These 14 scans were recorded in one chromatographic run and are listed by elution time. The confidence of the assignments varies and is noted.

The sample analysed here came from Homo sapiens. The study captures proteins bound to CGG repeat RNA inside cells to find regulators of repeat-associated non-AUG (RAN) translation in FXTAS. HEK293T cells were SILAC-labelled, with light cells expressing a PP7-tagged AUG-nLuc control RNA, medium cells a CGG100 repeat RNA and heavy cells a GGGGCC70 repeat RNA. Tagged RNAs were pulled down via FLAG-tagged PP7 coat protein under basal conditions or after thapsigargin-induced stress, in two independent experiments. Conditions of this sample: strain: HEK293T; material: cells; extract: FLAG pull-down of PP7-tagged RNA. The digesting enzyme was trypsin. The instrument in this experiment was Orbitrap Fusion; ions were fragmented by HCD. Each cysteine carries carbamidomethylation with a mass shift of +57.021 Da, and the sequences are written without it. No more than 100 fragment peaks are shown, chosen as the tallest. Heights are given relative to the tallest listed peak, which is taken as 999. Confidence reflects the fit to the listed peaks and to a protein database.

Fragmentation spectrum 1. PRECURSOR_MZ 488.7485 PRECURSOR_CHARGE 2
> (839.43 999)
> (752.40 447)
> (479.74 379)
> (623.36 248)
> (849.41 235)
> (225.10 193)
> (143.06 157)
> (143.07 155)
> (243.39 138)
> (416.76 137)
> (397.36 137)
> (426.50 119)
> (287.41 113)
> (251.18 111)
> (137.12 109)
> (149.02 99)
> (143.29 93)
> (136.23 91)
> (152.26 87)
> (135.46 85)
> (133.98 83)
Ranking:
1. HSEAATAQR(+6.02) | 0.80
Peak labels: 225.10 b(2); 479.74 precursor-H2O 2+; 623.36 y(6); 752.40 y(7); 839.43 y(8)

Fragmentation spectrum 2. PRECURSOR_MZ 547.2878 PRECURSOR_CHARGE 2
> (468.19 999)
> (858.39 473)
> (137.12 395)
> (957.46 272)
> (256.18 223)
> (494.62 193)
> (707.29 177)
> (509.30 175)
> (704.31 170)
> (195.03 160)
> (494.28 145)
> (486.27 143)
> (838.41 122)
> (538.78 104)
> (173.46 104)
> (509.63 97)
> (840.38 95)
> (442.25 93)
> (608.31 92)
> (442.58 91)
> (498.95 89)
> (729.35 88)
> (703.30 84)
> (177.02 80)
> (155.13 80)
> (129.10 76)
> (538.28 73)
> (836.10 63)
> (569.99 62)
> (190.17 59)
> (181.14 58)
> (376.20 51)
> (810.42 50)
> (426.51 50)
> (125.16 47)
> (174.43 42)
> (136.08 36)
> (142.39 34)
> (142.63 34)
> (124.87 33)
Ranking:
1. K(+8.01)VEQDTETK(+8.01) | 0.99
Peak labels: 137.12 y(1)-H2O; 155.13 y(1); 256.18 y(2); 486.27 y(4); 538.28 precursor-H2O 2+; 538.78 precursor-NH3 2+; 608.31 b(5); 729.35 y(6); 838.41 b(7); 840.38 y(7)-H2O; 858.39 y(7); 957.46 y(8)

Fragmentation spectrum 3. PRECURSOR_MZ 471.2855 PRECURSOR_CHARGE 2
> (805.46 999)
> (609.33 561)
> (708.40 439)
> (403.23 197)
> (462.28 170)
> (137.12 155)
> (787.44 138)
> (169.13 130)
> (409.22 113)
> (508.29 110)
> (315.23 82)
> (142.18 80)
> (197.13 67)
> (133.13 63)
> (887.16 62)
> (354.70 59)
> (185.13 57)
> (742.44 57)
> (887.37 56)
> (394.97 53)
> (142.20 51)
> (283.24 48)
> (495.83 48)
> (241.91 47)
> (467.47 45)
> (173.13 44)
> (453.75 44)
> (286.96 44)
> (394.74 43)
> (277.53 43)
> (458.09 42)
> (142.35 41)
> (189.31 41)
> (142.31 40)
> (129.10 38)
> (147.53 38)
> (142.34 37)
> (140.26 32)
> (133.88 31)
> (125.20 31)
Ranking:
1. K(+8.01)PVTVHSR(+10.01) | 0.99
Peak labels: 169.13 internal-PV-CO; 185.13 y(1); 197.13 internal-PV; 315.23 b(3)-H2O; 354.70 y(6) 2+; 403.23 y(7) 2+; 409.22 y(3); 462.28 precursor-H2O 2+; 508.29 y(4); 609.33 y(5); 708.40 y(6); 787.44 y(7)-H2O; 805.46 y(7)

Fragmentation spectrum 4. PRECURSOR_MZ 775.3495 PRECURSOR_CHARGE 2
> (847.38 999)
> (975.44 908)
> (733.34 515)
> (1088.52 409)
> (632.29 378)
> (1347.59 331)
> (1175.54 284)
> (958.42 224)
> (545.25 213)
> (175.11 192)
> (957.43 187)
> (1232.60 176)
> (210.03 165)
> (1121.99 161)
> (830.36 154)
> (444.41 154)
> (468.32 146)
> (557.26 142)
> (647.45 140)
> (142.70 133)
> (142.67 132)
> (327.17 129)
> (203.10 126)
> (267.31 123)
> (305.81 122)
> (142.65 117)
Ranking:
1. TTDGSLQNTSSEGSR(+10.01) | 0.99
Peak labels: 175.11 a(2); 203.10 b(2); 545.25 y(5); 557.26 b(6)-H2O; 632.29 y(6); 733.34 y(7); 830.36 y(8)-NH3; 847.38 y(8); 957.43 y(9)-H2O; 958.42 y(9)-NH3; 975.44 y(9); 1088.52 y(10); 1175.54 y(11); 1232.60 y(12); 1347.59 y(13)

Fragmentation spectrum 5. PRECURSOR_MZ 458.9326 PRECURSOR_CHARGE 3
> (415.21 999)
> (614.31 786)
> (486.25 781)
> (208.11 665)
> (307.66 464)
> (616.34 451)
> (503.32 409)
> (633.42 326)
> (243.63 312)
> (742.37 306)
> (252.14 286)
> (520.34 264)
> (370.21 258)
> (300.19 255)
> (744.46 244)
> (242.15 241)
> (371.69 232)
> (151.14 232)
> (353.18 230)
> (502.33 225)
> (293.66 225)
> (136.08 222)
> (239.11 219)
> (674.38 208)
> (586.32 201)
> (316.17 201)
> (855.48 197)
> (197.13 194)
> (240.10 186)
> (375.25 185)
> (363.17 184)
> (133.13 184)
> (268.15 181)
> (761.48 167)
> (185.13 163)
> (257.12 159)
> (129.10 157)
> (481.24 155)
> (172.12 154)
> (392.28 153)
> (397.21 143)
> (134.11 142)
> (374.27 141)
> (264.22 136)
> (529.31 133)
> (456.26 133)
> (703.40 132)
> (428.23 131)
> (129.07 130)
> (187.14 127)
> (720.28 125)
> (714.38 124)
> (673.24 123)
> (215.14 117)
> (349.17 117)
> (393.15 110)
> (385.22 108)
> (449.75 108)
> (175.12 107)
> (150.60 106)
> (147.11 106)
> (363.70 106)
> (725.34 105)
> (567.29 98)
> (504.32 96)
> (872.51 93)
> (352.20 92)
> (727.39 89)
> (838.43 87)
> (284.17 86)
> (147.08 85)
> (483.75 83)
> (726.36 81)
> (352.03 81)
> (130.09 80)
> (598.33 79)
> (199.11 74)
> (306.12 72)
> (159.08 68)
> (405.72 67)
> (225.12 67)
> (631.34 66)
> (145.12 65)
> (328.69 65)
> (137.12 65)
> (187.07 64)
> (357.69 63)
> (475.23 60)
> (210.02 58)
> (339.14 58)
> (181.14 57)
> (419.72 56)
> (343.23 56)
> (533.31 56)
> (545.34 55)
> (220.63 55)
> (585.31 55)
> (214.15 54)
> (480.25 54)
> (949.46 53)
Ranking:
1. R(+6.02)HDAQQLQQLK(+4.03) | 0.99
Peak labels: 133.13 y(1)-H2O; 134.11 y(1)-NH3; 150.60 b(2) 2+; 151.14 y(1); 159.08 internal-DA-CO; 187.07 internal-DA; 199.11 b(3)-H2O 2+; 208.11 b(3) 2+; 214.15 internal-QL-CO; 242.15 internal-QL; 243.63 b(4) 2+; 257.12 internal-QQ; 264.22 y(2); 300.19 b(2); 307.66 b(5) 2+; 363.17 b(6)-NH3 2+; 370.21 internal-QQL; 371.69 b(6) 2+; 374.27 y(3)-H2O; 375.25 y(3)-NH3; 392.28 y(3); 397.21 b(3)-H2O; 415.21 b(3); 419.72 b(7)-NH3 2+; 428.23 b(7) 2+; 483.75 b(8)-NH3 2+; 486.25 b(4); 502.33 y(4)-H2O; 520.34 y(4); 586.32 a(5); 598.33 y(10)-NH3 2+; 614.31 b(5); 633.42 y(5); 714.38 a(6); 725.34 b(6)-NH3; 742.37 b(6); 744.46 y(6)-NH3; 761.48 y(6); 838.43 b(7)-NH3; 872.51 y(7)-NH3

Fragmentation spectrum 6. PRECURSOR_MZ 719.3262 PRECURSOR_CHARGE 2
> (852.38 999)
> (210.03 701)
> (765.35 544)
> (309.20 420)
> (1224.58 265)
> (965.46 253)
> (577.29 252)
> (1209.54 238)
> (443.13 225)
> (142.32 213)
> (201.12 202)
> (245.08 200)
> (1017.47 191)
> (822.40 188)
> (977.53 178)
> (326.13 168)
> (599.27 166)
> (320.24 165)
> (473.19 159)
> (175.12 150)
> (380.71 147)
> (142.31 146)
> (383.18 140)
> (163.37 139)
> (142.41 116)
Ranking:
1. EVDEISPEDDQR(+6.02) | 0.90
Peak labels: 201.12 a(2); 245.08 internal-DE; 309.20 y(2); 326.13 b(3)-H2O; 383.18 y(6) 2+; 473.19 b(4); 765.35 y(6); 852.38 y(7); 965.46 y(8); 1209.54 y(10)

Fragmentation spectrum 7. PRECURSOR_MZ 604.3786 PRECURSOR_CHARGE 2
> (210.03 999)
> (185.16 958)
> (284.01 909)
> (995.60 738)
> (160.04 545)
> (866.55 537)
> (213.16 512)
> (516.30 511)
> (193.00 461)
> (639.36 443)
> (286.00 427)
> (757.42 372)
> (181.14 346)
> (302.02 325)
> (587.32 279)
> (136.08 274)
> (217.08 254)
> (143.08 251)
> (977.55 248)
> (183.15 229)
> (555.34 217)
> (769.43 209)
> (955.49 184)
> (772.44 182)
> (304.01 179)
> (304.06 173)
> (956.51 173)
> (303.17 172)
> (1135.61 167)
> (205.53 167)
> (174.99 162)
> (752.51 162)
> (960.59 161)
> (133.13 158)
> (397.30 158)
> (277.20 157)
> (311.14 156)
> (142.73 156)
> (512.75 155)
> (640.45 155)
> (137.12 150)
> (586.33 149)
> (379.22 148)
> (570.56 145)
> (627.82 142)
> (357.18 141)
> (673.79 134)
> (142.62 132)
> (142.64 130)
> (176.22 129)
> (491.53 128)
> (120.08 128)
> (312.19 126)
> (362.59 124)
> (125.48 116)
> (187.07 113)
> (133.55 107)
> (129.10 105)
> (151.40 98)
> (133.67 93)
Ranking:
1. VLENIELNK(+4.03)K(+4.03) | 0.45
Peak labels: 133.13 y(1)-H2O; 185.16 a(2); 213.16 b(2); 397.30 y(3); 752.51 y(6); 866.55 y(7); 995.60 y(8)

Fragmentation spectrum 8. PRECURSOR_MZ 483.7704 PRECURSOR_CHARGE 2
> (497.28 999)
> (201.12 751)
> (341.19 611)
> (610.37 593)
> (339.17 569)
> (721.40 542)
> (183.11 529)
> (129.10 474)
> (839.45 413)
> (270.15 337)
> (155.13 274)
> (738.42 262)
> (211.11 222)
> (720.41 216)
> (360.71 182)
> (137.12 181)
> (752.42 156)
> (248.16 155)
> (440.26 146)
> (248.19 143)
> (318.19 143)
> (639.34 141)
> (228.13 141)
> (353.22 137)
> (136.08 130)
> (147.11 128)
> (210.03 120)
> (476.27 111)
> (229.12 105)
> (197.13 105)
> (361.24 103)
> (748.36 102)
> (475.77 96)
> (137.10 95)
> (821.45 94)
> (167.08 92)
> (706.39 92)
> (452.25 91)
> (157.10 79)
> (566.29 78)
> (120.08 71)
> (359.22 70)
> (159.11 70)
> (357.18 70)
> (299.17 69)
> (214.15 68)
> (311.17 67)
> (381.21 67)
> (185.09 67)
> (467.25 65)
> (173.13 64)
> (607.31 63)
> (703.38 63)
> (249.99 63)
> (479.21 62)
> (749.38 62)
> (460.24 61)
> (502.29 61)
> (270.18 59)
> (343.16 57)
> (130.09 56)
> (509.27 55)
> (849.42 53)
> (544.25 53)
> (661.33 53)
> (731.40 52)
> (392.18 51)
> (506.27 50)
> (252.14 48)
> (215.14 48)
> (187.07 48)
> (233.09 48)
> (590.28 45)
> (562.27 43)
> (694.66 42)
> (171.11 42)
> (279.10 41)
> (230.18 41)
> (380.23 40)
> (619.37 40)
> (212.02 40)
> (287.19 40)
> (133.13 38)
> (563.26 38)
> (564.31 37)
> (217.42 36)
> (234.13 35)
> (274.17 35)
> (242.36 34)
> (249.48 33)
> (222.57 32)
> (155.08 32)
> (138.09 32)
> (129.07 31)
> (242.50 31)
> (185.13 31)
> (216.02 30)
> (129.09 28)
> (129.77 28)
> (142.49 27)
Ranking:
1. EVQLGVADK(+8.01) | 0.99
Peak labels: 129.10 internal-GV-CO; 137.12 y(1)-H2O; 155.13 y(1); 157.10 internal-GV; 171.11 internal-LG; 187.07 internal-AD; 201.12 a(2); 211.11 b(2)-H2O; 228.13 internal-VQ; 229.12 b(2); 252.14 y(2)-H2O; 270.15 y(2); 270.18 internal-LGV; 299.17 internal-QLG; 339.17 b(3)-H2O; 341.19 y(3); 343.16 internal-GVAD; 357.18 b(3); 360.71 y(7)-H2O 2+; 440.26 y(4); 452.25 b(4)-H2O; 497.28 y(5); 509.27 b(5)-H2O; 610.37 y(6); 720.41 y(7)-H2O; 721.40 y(7)-NH3; 738.42 y(7)

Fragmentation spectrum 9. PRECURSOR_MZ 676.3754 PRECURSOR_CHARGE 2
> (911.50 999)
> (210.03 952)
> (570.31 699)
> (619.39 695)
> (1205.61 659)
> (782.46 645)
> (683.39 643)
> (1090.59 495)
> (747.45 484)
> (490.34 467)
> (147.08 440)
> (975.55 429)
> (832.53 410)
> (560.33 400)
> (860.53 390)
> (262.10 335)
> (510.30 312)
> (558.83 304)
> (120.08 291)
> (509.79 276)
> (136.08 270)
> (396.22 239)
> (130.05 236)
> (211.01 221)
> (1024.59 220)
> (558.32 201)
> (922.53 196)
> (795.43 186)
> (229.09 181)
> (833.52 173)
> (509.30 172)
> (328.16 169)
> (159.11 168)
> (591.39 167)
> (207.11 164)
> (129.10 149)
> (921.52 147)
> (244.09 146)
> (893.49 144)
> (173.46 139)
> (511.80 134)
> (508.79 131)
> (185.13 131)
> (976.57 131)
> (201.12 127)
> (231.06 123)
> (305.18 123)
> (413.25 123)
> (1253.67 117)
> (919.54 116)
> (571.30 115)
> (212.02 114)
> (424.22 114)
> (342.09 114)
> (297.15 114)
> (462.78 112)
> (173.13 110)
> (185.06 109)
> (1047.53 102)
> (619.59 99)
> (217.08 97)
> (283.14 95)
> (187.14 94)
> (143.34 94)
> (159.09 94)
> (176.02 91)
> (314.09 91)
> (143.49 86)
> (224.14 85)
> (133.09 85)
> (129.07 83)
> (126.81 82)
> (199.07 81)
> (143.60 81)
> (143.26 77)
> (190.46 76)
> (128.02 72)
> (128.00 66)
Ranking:
1. VGGNIEVLGFNAR(+6.02) | 0.90
Peak labels: 120.08 F immonium; 129.10 a(2); 229.09 internal-GGN; 328.16 b(4); 424.22 b(5)-NH3; 570.31 y(5); 683.39 y(6); 782.46 y(7); 893.49 y(8)-H2O; 911.50 y(8); 1024.59 y(9)

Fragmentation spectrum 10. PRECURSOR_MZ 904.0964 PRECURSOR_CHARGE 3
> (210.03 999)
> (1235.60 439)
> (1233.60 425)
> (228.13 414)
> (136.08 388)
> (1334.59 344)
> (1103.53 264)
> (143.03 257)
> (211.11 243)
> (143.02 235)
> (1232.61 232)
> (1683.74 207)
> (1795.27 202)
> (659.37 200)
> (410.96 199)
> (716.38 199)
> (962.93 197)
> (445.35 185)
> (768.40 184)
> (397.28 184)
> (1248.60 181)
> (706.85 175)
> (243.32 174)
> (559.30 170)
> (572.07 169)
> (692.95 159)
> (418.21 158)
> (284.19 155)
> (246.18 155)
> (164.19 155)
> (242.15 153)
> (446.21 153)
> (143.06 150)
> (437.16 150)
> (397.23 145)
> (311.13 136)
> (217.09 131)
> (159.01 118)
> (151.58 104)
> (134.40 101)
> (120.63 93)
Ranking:
1. VQSGMGLILQGYESGSEEEGEIHEK(+4.03) | 0.90
Peak labels: 136.08 Y immonium; 211.11 b(2)-NH3; 228.13 b(2); 284.19 internal-GLI; 397.28 internal-GLIL; 659.37 y(5); 716.38 y(6); 768.40 b(8)-H2O; 962.93 y(17) 2+; 1103.53 y(9); 1334.59 y(12); 1683.74 y(15)

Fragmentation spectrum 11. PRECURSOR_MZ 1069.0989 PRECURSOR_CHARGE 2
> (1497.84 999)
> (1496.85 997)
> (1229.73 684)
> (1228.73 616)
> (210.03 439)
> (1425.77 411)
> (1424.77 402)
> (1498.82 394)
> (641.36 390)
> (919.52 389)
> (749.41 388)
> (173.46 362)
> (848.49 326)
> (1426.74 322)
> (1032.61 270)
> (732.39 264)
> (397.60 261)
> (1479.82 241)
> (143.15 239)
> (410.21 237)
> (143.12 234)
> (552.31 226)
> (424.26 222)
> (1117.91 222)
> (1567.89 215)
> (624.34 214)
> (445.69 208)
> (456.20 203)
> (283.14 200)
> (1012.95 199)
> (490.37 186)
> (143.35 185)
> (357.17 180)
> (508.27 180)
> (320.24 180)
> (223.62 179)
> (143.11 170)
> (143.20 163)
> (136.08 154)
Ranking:
1. LGGLTQAPGNPVLAVQINQDK(+4.03) | 0.90
Peak labels: 424.26 b(5)-H2O; 508.27 y(4); 552.31 b(6)-H2O; 624.34 b(7)-NH3; 641.36 b(7); 732.39 y(6)-NH3; 749.41 y(6); 848.49 y(7); 919.52 y(8); 1032.61 y(9); 1228.73 y(11); 1229.73 y(11) 13C; 1479.82 y(14)-NH3; 1496.85 y(14); 1497.84 y(14) 13C; 1567.89 y(15)

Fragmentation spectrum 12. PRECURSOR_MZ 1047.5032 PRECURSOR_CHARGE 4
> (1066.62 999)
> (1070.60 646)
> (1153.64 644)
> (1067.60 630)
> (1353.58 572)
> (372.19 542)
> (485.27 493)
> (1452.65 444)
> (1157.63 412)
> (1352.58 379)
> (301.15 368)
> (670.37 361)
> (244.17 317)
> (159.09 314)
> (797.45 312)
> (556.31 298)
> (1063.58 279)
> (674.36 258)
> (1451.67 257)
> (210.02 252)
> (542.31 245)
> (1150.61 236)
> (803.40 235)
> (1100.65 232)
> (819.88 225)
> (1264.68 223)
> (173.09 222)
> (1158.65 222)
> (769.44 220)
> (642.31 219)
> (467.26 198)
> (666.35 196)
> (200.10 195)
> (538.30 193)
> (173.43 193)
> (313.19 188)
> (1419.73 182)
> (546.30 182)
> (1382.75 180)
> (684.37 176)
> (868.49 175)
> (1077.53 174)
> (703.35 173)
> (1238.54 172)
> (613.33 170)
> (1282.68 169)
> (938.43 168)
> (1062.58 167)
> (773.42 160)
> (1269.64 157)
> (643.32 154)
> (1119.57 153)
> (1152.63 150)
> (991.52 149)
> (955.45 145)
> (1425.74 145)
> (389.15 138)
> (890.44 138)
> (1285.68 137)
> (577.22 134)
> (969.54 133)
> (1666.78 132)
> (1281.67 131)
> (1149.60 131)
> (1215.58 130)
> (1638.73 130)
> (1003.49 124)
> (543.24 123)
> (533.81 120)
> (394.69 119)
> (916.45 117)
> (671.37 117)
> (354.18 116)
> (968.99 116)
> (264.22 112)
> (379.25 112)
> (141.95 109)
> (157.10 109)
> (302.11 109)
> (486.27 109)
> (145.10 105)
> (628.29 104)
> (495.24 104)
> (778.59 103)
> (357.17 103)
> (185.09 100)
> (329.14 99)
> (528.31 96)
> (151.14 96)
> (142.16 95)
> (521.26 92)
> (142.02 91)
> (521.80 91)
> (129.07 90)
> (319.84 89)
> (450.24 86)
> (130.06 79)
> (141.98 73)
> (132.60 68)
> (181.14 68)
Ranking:
1. TAQALAQLAAQHSQSGSTTTSSWDMGSTTQSPSLVQYDLK(+4.03) | 0.99
Peak labels: 145.10 a(2); 151.14 y(1); 159.09 W immonium; 173.09 b(2); 264.22 y(2); 301.15 b(3); 313.19 internal-QAL; 354.18 b(4)-H2O; 372.19 b(4); 379.25 y(3); 389.15 internal-SWD; 467.26 b(5)-H2O; 485.27 b(5); 533.81 y(9) 2+; 538.30 b(6)-H2O; 542.31 y(4); 556.31 b(6); 670.37 y(5); 684.37 b(7); 769.44 y(6); 797.45 b(8); 868.49 b(9); 968.99 b(20)-NH3 2+; 1066.62 y(9); 1153.64 y(10); 1264.68 y(11)-NH3; 1382.75 y(12); 1419.73 b(14)

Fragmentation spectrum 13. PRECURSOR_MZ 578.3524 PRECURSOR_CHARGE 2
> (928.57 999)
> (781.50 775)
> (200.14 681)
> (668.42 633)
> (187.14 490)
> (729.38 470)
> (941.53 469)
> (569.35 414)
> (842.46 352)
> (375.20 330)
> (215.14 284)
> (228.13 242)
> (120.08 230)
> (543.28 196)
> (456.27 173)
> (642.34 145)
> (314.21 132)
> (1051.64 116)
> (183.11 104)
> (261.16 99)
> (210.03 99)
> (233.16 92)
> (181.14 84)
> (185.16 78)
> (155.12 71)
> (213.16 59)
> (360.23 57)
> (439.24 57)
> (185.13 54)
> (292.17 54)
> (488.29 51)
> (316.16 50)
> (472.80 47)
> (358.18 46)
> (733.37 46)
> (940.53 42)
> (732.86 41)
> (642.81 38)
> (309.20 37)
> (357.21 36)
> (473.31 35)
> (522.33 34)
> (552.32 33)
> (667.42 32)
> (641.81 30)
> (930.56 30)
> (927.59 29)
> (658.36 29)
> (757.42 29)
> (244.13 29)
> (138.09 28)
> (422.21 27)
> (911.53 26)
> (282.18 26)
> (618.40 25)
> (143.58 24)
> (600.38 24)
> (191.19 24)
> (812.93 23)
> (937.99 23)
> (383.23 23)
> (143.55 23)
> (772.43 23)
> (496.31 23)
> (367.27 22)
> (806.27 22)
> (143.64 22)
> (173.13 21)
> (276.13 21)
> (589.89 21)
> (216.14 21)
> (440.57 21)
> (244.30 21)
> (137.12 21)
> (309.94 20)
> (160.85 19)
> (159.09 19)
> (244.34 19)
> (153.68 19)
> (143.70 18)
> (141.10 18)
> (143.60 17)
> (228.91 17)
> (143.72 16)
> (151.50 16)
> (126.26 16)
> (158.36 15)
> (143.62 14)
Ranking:
1. NLFLVIFQR(+6.02) | 0.99
Peak labels: 120.08 F immonium; 181.14 y(1); 185.16 internal-LV-CO; 200.14 a(2); 213.16 internal-LV; 228.13 b(2); 233.16 internal-LF-CO; 261.16 internal-LF; 276.13 internal-FQ; 292.17 y(2)-NH3; 309.20 y(2); 358.18 b(3)-NH3; 360.23 internal-FLV; 375.20 b(3); 439.24 y(3)-NH3; 456.27 y(3); 473.31 internal-LFLV; 488.29 b(4); 552.32 y(4)-NH3; 569.35 y(4); 668.42 y(5); 781.50 y(6); 928.57 y(7)

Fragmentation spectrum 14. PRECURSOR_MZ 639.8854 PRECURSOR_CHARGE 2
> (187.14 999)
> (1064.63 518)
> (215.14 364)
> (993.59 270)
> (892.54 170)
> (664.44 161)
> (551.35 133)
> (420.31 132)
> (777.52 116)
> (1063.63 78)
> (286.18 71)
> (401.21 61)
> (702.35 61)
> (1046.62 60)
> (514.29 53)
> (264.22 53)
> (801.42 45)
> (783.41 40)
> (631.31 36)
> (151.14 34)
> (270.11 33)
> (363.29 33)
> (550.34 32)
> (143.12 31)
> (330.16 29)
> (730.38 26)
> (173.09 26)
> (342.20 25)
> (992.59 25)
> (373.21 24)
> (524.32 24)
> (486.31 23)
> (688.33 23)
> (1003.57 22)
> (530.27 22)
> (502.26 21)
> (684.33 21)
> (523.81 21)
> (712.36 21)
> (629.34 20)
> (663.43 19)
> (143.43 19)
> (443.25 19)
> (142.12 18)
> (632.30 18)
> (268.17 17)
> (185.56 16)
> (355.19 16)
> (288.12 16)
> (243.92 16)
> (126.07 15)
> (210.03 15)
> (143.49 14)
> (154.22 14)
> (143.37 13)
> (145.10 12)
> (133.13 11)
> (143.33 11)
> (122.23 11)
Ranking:
1. TLATDILMGVLK(+4.03) | 0.99
Peak labels: 133.13 y(1)-H2O; 145.10 internal-AT-CO; 151.14 y(1); 173.09 internal-AT; 187.14 a(2); 215.14 b(2); 264.22 y(2); 268.17 b(3)-H2O; 270.11 internal-ATD-H2O; 286.18 b(3); 288.12 internal-ATD; 330.16 internal-TDI; 342.20 internal-DIL; 363.29 y(3); 420.31 y(4); 523.81 y(10)-H2O 2+; 551.35 y(5); 664.44 y(6); 777.52 y(7); 892.54 y(8); 993.59 y(9); 1046.62 y(10)-H2O; 1064.63 y(10)